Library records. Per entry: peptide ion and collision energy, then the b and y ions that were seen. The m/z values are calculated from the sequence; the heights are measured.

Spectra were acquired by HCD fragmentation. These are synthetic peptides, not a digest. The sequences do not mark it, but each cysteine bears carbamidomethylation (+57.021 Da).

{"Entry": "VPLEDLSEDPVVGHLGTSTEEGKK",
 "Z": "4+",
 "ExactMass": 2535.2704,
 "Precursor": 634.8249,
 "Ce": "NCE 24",
 "mass": [147.113, 197.128, 231.140, 310.213, 332.229, 346.185, 389.701, 396.207, 415.214, 439.255, 440.225, 448.237, 461.272, 468.735, 481.260, 513.611, 525.277, 551.953, 554.282, 590.314, 593.807, 594.967, 622.318, 623.978, 661.672, 667.366, 671.852, 691.362, 700.015, 721.386, 743.029, 744.372, 754.398, 769.912, 778.394, 780.724, 800.914, 813.075, 827.426, 829.425, 879.442, 879.949, 883.441, 891.947, 923.465, 935.463, 936.463, 973.989, 998.468, 1038.510, 1049.519, 1049.547, 1095.520, 1114.040, 1194.589, 1195.590, 1243.628, 1342.696],
 "relInt": [1, 5, 1, 1, 2, 1, 1, 1, 1, 2, 1, 3, 3, 1, 1, 100, 2, 14, 5, 2, 4, 1, 22, 1, 1, 15, 54, 1, 1, 19, 1, 1, 9, 67, 1, 1, 1, 2, 16, 1, 1, 1, 10, 4, 1, 3, 5, 1, 33, 1, 2, 2, 1, 1, 1, 1, 1, 1],
 "ann": ["y1", "b2", "y4++", "b3", "y3", "y6++", "y7++", "y11+++", "y12+++", "b4", "y8++", "y13+++", "y4", "y9++", "y14+++", "y15+++", "y10++", "y16+++", "b5", "y5", "y11++", "y17+++", "y12++", "y18+++", "y19+++", "b6", "y13++", "y6", "y20+++", "y14++", "y21+++", "b14++", "b7", "y15++", "y7", "y22+++", "b15++", "y23+++", "y16++", "b16++", "y8", "b17++", "b8", "y17++", "b18++", "y18++", "y9", "b19++", "b9", "b20++", "y20++", "y10", "b10", "y21++", "b11", "b23++", "y12", "y13"]}

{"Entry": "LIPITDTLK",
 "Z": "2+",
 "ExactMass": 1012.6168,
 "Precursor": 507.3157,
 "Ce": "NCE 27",
 "mass": [147.113, 227.175, 260.197, 324.228, 345.705, 361.245, 394.232, 450.774, 476.271, 577.319, 690.403, 787.456, 900.540],
 "relInt": [1, 9, 1, 1, 1, 1, 100, 1, 1, 7, 2, 23, 1],
 "ann": ["y1", "b2", "y2", "b3", "y6++", "y3", "y7++", "y8++", "y4", "y5", "y6", "y7", "y8"]}

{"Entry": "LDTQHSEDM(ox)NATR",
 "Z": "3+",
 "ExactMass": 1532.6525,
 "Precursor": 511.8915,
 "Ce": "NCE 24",
 "mass": [174.106, 175.119, 229.118, 231.127, 276.167, 298.145, 304.645, 330.166, 341.661, 347.204, 362.158, 406.183, 426.679, 458.225, 461.247, 463.696, 470.195, 537.214, 538.725, 594.235, 595.283, 602.754, 608.282, 629.754, 653.278, 680.278, 682.315, 710.792, 723.309, 811.358, 852.352, 926.385, 939.384, 1073.420, 1076.443, 1187.463],
 "relInt": [1, 2, 29, 1, 9, 1, 3, 2, 1, 8, 3, 2, 1, 1, 15, 4, 2, 5, 19, 8, 1, 5, 5, 2, 97, 1, 1, 100, 4, 2, 2, 3, 5, 1, 2, 1],
 "ann": ["y3++", "y1", "b2", "y4++", "y2", "b5++", "y5++", "b3", "b6++", "y3", "y6++", "b7++", "y7++", "b4", "y4", "b8++", "y8++", "b9++", "y9++", "b10++", "b5", "y10++", "y5", "b11++", "y11++", "b12++", "b6", "y12++", "y6", "b7", "y7", "b8", "y8", "b9", "y9", "b10"]}

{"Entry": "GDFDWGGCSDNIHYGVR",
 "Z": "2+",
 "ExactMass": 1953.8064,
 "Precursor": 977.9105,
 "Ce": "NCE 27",
 "mass": [173.056, 175.119, 274.187, 320.124, 331.209, 435.151, 494.272, 610.777, 621.230, 631.331, 639.288, 667.799, 678.252, 735.273, 744.415, 760.839, 818.352, 858.458, 891.886, 895.304, 973.485, 1060.517, 1097.363, 1211.406, 1220.548, 1277.569, 1324.490, 1334.591, 1461.549, 1520.670, 1624.612, 1635.697, 1780.702],
 "relInt": [3, 25, 5, 8, 57, 36, 63, 5, 28, 71, 8, 30, 12, 10, 14, 84, 19, 31, 30, 5, 14, 36, 4, 3, 17, 37, 7, 100, 16, 13, 15, 4, 6],
 "ann": ["b2", "y1", "y2", "b3", "y3", "b4", "y4", "y10++", "b5", "y5", "y11++", "y12++", "b6", "b7", "y6", "y13++", "y14++", "y7", "y15++", "b8", "y8", "y9", "b10", "b11", "y10", "y11", "b12", "y12", "b13", "y13", "b14", "y14", "b16"]}

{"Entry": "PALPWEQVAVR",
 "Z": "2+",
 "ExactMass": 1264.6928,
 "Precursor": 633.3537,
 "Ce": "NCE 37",
 "mass": [169.097, 175.119, 274.187, 282.181, 345.224, 379.234, 444.293, 492.767, 549.309, 572.352, 701.394, 887.473, 984.526, 1097.610, 1168.647],
 "relInt": [100, 11, 2, 13, 5, 2, 4, 15, 1, 14, 20, 20, 92, 6, 5],
 "ann": ["b2", "y1", "y2", "b3", "y3", "b4", "y4", "y8++", "y9++", "y5", "y6", "y7", "y8", "y9", "y10"]}